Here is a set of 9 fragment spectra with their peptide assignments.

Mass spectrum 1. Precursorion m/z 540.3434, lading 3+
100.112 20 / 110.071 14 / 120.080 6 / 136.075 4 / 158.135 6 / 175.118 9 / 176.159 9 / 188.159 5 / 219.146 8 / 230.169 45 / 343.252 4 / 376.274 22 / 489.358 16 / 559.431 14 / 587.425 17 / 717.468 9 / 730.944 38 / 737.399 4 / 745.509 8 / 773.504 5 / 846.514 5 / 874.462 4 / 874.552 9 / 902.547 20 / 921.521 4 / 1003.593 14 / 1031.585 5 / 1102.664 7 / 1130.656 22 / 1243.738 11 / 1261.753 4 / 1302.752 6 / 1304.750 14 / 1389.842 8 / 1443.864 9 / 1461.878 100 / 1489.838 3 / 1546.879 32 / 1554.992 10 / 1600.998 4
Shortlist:
  [TMT6plex]-K[TMT6plex]WEEVIK[TMT6plex] (prob. 99%)
Modified residues: a TMT 6/10/11-plex tag on the N-terminus, a TMT 6/10/11-plex tag on K1 and a TMT 6/10/11-plex tag on K7
Error: +1.3 ppm
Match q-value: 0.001
Fragment matches: tag ion 230.169, y1 376.274, y2 489.358, a1 559.431, b1 587.425, y4 717.468, a2 745.509, b2 773.504, y5 846.514, a3 874.552, b3 902.547, a4 1003.593, b4 1031.585, a5 1102.664, b5 1130.656, b6 1243.738

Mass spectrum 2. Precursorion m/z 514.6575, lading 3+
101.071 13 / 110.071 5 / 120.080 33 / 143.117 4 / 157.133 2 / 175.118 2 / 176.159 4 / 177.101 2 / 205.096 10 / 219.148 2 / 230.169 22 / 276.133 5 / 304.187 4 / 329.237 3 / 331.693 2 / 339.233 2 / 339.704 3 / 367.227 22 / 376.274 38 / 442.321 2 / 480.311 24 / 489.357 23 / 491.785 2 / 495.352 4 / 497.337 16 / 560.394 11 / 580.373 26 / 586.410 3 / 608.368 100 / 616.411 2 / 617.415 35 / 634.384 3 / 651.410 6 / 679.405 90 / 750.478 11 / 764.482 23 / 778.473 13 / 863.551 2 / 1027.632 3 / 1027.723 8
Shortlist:
  [TMT6plex]-HLQAVFGALK[TMT6plex] (prob. 99%)
Modified residues: a TMT 6/10/11-plex tag on the N-terminus and a TMT 6/10/11-plex tag on K10
Error: +0.7 ppm
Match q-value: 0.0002
Fragment matches: imm(Q) 101.071, imm(H) 110.071, imm(F) 120.080, FG-CO internal 177.101, FG internal 205.096, tag ion 230.169, FGA internal 276.133, b4-NH3++ 331.693, a1 339.233, b1 367.227, y1 376.274, b2 480.311, y2 489.357, b7++ 491.785, y3 560.394, a3 580.373, b3 608.368, y4 617.415, a4 651.410, b4 679.405, a5 750.478, y5 764.482, b5 778.473, y6 863.551

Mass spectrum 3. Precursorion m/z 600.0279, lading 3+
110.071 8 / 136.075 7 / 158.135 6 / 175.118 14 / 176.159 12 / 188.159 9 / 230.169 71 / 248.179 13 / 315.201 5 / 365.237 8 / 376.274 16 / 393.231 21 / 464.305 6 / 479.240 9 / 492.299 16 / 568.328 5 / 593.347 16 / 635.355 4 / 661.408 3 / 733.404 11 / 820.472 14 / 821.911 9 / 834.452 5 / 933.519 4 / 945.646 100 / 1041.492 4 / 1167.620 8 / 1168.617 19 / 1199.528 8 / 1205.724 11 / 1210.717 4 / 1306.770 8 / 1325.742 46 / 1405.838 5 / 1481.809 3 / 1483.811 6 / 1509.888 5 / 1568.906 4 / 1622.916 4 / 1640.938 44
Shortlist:
  [TMT6plex]-YVTPYK[TMT6plex]DPK[TMT6plex] (prob. 99%)
Modified residues: a TMT 6/10/11-plex tag on the N-terminus, a TMT 6/10/11-plex tag on K6 and a TMT 6/10/11-plex tag on K9
Error: -1.5 ppm
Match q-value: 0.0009
Fragment matches: imm(Y) 136.075, tag ion 230.169, a1 365.237, y1 376.274, b1 393.231, a2 464.305, b2 492.299, b3 593.347, PYK[TMT6plex]D internal 733.404, y6 1205.724, b6 1210.717, y7 1306.770, b7 1325.742, y8 1405.838

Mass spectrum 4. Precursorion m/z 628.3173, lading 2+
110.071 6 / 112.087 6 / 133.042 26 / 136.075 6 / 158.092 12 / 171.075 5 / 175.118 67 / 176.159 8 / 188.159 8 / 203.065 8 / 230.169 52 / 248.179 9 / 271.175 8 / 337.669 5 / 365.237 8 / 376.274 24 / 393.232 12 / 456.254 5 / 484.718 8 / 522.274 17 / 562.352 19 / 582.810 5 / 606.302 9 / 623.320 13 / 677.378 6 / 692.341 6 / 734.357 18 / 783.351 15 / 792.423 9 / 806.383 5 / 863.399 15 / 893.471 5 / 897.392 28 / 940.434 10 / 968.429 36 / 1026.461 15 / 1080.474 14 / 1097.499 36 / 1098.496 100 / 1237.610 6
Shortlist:
  [TMT6plex]-YETC[Carbamidomethyl]NAIR (prob. 99%)
Modified residues: a TMT 6/10/11-plex tag on the N-terminus and carbamidomethylation on C4
Error: -2.3 ppm
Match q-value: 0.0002
Fragment matches: imm(R-NH3) 112.087, imm(C(cam)) 133.042, imm(Y) 136.075, y1-NH3 158.092, y1 175.118, tag ion 230.169, y2-NH3 271.175, a1 365.237, b1 393.232, y4-NH3 456.254, b2 522.274, b3 623.320, y6 734.357, b4 783.351, y7 863.399, b5 897.392, a6 940.434, b6 968.429

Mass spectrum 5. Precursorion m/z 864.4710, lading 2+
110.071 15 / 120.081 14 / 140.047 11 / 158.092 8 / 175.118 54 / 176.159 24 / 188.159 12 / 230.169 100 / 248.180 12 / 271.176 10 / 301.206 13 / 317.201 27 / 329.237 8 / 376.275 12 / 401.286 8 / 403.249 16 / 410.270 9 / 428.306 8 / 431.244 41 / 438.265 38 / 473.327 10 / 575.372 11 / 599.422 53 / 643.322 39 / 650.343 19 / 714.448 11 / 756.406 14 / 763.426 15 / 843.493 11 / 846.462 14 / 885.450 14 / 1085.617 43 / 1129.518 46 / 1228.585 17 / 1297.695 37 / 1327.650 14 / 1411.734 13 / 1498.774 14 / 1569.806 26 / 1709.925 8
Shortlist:
  [TMT6plex]-SNPDLEEDVVLIR (prob. 99%)
Modified residues: a TMT 6/10/11-plex tag on the N-terminus
Error: -1.7 ppm
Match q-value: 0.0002
Fragment matches: y1-NH3 158.092, y1 175.118, tag ion 230.169, y2-NH3 271.176, b1 317.201, y3 401.286, a2 403.249, b2 431.244, y5 599.422, b4 643.322, y6 714.448, b5 756.406, y7 843.493, b6 885.450, y9 1085.617, b8 1129.518, b9 1228.585, y11 1297.695, b10 1327.650, y12 1411.734

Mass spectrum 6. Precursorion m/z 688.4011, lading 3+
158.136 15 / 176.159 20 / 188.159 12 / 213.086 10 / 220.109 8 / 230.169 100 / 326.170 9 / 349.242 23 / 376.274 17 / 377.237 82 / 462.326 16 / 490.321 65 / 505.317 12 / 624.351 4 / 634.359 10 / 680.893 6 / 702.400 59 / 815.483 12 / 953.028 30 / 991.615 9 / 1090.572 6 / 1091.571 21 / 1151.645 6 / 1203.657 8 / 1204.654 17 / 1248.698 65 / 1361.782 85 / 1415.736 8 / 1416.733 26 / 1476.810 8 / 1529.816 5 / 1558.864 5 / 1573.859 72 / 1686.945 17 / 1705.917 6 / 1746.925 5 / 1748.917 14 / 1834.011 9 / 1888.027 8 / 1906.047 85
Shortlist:
  [TMT6plex]-FLPDLPC[Carbamidomethyl]K[TMT6plex]EEK[TMT6plex] (prob. 99%)
Modified residues: a TMT 6/10/11-plex tag on the N-terminus, carbamidomethylation on C7, a TMT 6/10/11-plex tag on K8 and a TMT 6/10/11-plex tag on K11
Error: +3.6 ppm
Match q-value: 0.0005
Fragment matches: PD internal 213.086, tag ion 230.169, LPD internal 326.170, a1 349.242, y1 376.274, b1 377.237, a2 462.326, b2 490.321, y2 505.317, y3 634.359, b4 702.400, b5 815.483, y4 991.615, y5 1151.645, y6 1248.698, y7 1361.782, y8 1476.810, b9 1558.864, y9 1573.859, y10 1686.945

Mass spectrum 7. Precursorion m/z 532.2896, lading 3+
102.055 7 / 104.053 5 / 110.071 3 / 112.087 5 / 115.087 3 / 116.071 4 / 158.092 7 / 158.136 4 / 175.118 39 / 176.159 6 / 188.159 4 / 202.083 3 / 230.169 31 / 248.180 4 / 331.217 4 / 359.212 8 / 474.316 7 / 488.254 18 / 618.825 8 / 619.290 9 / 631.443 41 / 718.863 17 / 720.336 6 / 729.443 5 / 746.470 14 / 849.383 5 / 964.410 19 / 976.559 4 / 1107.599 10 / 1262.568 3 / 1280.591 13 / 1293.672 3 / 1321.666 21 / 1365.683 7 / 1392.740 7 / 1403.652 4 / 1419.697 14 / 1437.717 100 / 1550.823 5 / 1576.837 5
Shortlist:
  [TMT6plex]-EEMTEDK[TMT6plex]VR (prob. 99%)
Modified residues: a TMT 6/10/11-plex tag on the N-terminus and a TMT 6/10/11-plex tag on K7
Error: +2.0 ppm
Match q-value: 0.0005
Fragment matches: imm(E) 102.055, imm(M) 104.053, imm(R-NH3) 112.087, y1-NH3 158.092, y1 175.118, tag ion 230.169, a1 331.217, b1 359.212, b2 488.254, y8++ 618.825, b3 619.290, y3 631.443, b4 720.336, y4-NH3 729.443, y4 746.470, b5 849.383, b6 964.410, y6 976.559, y7 1107.599, a7 1293.672, b7 1321.666

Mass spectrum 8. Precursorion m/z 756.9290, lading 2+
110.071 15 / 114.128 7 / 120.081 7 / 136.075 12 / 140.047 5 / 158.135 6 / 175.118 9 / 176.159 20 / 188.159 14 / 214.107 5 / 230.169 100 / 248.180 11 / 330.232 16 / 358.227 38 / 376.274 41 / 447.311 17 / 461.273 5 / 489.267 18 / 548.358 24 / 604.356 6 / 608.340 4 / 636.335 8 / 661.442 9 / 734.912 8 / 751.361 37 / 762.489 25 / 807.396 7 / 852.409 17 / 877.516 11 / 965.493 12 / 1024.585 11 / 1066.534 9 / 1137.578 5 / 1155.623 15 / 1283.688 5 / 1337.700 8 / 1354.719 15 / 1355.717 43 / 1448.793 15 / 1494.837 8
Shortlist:
  [TMT6plex]-QMFDTITAK[TMT6plex] (prob. 99%)
Modified residues: a TMT 6/10/11-plex tag on the N-terminus and a TMT 6/10/11-plex tag on K9
Error: +0.7 ppm
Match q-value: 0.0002
Fragment matches: imm(F) 120.081, tag ion 230.169, a1 330.232, b1 358.227, y1 376.274, y2 447.311, a2 461.273, b2 489.267, y3 548.358, a3 608.340, b3 636.335, y4 661.442, b4 751.361, y5 762.489, b5 852.409, y6 877.516, b6 965.493, y7 1024.585, b7 1066.534, b8 1137.578, y8 1155.623

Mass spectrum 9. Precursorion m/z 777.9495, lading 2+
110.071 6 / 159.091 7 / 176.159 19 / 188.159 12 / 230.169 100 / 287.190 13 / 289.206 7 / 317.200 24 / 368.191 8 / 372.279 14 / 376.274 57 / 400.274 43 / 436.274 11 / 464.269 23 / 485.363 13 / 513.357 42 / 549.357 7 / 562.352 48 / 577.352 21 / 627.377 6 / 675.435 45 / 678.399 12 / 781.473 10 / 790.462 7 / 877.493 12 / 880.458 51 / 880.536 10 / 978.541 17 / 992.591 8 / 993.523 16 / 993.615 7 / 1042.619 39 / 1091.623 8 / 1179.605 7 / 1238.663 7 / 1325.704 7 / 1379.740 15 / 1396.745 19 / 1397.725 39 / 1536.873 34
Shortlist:
  [TMT6plex]-SFLTSDLWK[TMT6plex] (prob. 99%)
Modified residues: a TMT 6/10/11-plex tag on the N-terminus and a TMT 6/10/11-plex tag on K9
Error: -0.9 ppm
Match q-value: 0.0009
Fragment matches: imm(W) 159.091, tag ion 230.169, a1 289.206, b1 317.200, y1 376.274, a2 436.274, b2 464.269, a3 549.357, y2 562.352, b3 577.352, y3 675.435, b4 678.399, y4 790.462, y5 877.493, b6 880.458, y6 978.541, y7 1091.623

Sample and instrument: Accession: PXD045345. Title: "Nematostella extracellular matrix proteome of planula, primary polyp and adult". Biological source: Nematostella vectensis. Peptides were generated by digestion with trypsin. The measurements were made on Q Exactive.